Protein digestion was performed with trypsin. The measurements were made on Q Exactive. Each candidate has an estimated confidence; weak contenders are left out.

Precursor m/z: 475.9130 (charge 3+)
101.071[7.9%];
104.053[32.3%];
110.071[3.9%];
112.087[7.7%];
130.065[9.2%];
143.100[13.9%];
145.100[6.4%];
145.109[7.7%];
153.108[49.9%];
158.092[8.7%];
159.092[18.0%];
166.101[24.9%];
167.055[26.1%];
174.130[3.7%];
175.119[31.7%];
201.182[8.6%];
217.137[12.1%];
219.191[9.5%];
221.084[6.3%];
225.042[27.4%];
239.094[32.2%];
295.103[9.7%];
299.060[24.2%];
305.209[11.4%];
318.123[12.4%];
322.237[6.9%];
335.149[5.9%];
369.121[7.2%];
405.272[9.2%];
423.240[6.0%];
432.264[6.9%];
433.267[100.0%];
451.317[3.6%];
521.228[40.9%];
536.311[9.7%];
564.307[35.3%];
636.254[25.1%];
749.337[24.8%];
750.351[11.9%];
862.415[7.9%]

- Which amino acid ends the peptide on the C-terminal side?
  R, arginine.

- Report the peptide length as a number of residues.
  8 amino acid residues.

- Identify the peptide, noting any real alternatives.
  (itraq8)-QMLLDWC(cam)R (0.99)

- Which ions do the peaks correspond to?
  imm. Q 101.071
imm. M 104.053
imm. R-NH3 112.087
y1-NH3 158.092
imm. W 159.092
y1 175.119
y2-NH3 318.123
y2 335.149
a1 405.272
b1 433.267
y3 521.228
a2 536.311
b2 564.307
y4 636.254
y5 749.337
y6 862.415

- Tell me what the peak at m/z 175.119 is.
  m/z 175.119 is y1: the last residue (R), charge 1+.